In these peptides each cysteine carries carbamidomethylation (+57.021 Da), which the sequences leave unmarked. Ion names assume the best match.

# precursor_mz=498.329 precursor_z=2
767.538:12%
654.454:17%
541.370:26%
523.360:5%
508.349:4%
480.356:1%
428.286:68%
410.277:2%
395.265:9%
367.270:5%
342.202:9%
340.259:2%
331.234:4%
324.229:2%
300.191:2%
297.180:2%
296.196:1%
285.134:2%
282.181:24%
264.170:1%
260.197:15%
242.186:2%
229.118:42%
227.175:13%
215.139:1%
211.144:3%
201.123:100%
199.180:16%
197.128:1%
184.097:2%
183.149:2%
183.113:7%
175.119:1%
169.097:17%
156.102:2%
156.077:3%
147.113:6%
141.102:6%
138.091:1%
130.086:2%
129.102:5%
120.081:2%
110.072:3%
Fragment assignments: y1 (147.11), y2 (260.20), y3 (331.23), y4 (428.29), y5 (541.37), y6 (654.45), y7 (767.54), b2 (229.12), b3 (342.20), y1-H2O (129.10), y1-NH3 (130.09), y2-H2O (242.19), y4-H2O (410.28), a2 (201.12), PA-CO internal (141.10), PA internal (169.10), LP-CO internal (183.15), LL-CO internal (199.18), LP internal (211.14), LL internal (227.18), LPA internal (282.18), ILP internal (324.23), LLI internal (340.26), ILPA internal (395.27)
Top candidate: DLLILPALK (99%)
Elemental formula: C48H86N10O12
Theoretical neutral mass: 994.6427 Da
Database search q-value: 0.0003
Neutral mass: 994.643 Da

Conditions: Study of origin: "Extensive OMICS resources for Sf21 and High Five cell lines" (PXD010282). The study's record names Spodoptera frugiperda and Trichoplusia ni. Recorded for this sample: strain: Sf21; material: cells; extract: tryptic peptides, high pH reversed-phase prefractionated; method: MaxQuant Andromeda peak list, HCD FTMS. The digest was prepared with trypsin. These are deconvoluted peaks, so an ion of higher charge, the precursor included, can appear at its 1+ m/z.